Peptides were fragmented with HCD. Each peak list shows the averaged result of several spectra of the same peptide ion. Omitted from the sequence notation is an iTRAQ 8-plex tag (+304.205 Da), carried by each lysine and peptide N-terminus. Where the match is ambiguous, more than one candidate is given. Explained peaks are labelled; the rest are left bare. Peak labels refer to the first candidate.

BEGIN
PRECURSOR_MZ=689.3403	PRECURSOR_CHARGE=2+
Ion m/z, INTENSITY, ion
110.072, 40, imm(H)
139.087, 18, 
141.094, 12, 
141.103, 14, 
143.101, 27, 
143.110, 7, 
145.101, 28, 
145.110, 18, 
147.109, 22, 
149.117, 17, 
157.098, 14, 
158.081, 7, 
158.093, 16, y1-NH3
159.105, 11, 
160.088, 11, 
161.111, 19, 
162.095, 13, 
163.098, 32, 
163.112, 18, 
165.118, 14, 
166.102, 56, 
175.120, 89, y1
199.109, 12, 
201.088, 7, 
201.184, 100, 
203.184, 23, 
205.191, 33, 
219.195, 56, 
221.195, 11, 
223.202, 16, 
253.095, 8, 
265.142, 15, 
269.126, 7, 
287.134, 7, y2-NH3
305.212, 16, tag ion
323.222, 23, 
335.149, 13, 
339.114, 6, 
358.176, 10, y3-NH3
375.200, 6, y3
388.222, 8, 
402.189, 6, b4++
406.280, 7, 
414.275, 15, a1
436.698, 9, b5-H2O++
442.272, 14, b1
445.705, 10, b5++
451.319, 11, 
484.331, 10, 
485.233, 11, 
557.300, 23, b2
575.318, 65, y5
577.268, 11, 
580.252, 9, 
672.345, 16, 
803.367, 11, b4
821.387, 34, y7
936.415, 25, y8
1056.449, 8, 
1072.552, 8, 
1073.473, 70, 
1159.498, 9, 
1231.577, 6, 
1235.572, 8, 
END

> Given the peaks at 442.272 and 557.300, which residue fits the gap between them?
They sit 115.028 apart, and that matches aspartate (D) (residue mass 115.027).

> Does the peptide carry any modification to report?
None.

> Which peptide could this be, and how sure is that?
HDMDSLAER
ID confidence: almost certain
Alternatives: n/a